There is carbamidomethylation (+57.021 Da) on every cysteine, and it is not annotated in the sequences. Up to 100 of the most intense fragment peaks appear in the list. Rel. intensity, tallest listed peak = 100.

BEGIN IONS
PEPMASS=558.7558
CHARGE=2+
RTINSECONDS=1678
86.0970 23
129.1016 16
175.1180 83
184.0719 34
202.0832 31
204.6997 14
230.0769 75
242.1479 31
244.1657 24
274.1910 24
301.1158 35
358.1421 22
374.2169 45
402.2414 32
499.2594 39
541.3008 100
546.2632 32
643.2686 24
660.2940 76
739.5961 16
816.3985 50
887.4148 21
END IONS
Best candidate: NDAGVNGDAQR, probability 0.99
Modified residues: none
Molecular formula: C42H69N17O19
Mass error: +1.3 ppm
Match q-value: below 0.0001
From protein: site-specific DNA-methyltransferase (adenine-specific) (hsdM, A0A0H2ZNQ8)
Residues: 16-26
Precursor neutral mass: 1115.497 Da
Stretches of unproven order: N1-D2, G7-D8, A9-Q10
Explained peaks:
175.1180  y1 +R
374.2169  y3 +AQ
546.2632  y5 +GD
660.2940  y6 +N
816.3985  y8 +GV
230.0769  b2 +ND
301.1158  b3 +A
358.1421  b4 +G
643.2686  y6-NH3
202.0832  a2

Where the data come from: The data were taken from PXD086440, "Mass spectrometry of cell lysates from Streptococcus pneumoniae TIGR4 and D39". Species in the dataset: Streptococcus pneumoniae TIGR4 and Streptococcus pneumoniae D39. Protein cleavage by trypsin. Note that the instrument was Q Exactive HF.